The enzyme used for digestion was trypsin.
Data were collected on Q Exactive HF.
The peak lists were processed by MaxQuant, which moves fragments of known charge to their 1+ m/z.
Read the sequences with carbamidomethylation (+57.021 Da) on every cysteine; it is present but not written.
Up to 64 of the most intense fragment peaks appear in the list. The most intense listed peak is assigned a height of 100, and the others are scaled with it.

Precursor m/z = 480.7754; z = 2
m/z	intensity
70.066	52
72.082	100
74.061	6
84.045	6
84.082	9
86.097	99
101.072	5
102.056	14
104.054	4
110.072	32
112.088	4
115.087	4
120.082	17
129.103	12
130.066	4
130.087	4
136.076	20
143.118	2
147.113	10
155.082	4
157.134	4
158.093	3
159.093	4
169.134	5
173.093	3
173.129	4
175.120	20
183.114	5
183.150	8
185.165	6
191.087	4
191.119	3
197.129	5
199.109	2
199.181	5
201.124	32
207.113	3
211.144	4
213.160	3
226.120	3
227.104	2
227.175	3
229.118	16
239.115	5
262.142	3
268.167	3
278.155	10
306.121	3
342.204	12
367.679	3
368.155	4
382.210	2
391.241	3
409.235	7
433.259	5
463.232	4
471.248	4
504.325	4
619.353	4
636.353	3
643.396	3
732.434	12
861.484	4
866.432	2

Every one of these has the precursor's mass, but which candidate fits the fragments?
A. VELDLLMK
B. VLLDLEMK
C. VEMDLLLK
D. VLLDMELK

A fits best.

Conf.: very strong, 99%
Peak identities:
147.11,y1
278.16,y2
391.24,y3
504.33,y4
619.35,y5
732.43,y6
861.48,y7
229.12,b2
342.20,b3
129.10,y1-H2O
130.09,y1-NH3
201.12,a2
199.18,int. LL-CO
227.18,int. LL
471.25,int. ELDL
72.08,Imm-V
84.05,Imm-E-H2O
84.08,Imm-K-NH3
86.10,Imm-L/I
102.06,Imm-E
104.05,Imm-M